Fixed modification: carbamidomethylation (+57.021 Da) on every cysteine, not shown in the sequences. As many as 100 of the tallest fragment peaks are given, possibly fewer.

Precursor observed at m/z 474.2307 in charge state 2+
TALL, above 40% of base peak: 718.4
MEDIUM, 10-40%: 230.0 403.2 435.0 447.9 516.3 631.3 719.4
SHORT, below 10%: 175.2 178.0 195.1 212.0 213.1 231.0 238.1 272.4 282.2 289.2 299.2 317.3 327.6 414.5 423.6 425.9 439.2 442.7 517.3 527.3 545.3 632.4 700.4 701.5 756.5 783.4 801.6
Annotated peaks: 718.4 -> y6, 631.3 -> y5, 230.0 -> b2, 719.4 -> y6 isotope, 403.2 -> y3, 516.3 -> y4, 700.4 -> y6-H2O, 632.4 -> y5 isotope, 212.0 -> b2-H2O, 701.5 -> y6-H2O isotope, 317.3 -> b3, 527.3 -> b5-H2O, 175.2 -> y1, 545.3 -> b5
Proposed peptide: TQSDINNR (almost certain, 99%)
Modifications: none; Elemental formula: C36H62N14O16; Calculated mass: 946.4468 Da; Precursor error: +0.0 ppm; Explained intensity: 67%; Bond coverage: 5 of 7; From protein: Peptidoglycan DL-endopeptidase CwlO (cwlO, P40767); Location: 366-373; Organism: Bacillus subtilis; Precursor neutral mass: 946.447 Da

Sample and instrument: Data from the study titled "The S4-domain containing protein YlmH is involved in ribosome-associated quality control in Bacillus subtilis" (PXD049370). Organism: Bacillus subtilis subsp. subtilis str. 168. The sample: strain: 168; material: cells; medium: LB; extract: anti-FLAG affinity pull-down, in-gel tryptic digest. The digest was prepared with trypsin. Acquisition was done on Q Exactive Plus. The fragment scans are low resolution (about ±0.5 m/z).